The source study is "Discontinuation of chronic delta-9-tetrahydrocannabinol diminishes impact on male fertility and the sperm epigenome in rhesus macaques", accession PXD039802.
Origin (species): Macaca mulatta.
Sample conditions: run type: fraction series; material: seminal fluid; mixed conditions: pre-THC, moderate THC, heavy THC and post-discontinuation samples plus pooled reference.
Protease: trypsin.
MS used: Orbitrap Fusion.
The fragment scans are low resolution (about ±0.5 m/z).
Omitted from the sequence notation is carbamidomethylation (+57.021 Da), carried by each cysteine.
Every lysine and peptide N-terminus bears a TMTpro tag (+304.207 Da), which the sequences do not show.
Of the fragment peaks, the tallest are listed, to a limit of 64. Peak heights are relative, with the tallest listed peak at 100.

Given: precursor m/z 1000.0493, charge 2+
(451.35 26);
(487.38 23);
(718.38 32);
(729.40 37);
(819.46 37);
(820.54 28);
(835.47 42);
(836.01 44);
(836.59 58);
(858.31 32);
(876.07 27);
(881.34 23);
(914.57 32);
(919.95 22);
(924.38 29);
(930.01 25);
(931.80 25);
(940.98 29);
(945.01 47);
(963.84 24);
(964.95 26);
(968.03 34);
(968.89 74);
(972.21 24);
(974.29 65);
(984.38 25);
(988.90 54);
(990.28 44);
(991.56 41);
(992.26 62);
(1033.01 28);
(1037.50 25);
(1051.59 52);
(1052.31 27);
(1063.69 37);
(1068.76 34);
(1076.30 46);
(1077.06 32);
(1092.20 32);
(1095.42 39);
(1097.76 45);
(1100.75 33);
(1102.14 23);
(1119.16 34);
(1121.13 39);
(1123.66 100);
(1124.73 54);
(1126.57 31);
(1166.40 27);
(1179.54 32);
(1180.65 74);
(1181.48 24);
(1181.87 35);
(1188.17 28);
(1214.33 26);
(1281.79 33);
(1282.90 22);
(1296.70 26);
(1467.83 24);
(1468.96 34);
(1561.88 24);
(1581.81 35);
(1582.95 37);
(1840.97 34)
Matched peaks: {"487.38": "y5", "729.40": "y7 +IE", "1123.66": "y11", "1180.65": "y12 +G", "1281.79": "y13 +T", "1467.83": "y14 +W", "1581.81": "y15 +N", "718.38": "b3 +LNW", "819.46": "b4 +T", "1124.73": "y11 13C", "1181.48": "y12 13C", "1282.90": "y13 13C", "1582.95": "y15 13C"}
Putative peptide: LNWTGPPEAIEAAVAR [90%]
PTMs: only the fixed ones
Molecular formula: C84[13C]7H144N22[15N]2O26
Calculated monoisotopic mass: 1998.0859 Da
Mass error: -0.9 ppm
Matched intensity: 23%
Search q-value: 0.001
Precursor neutral mass: 1998.084 Da
Specificity: one end was not made by the enzyme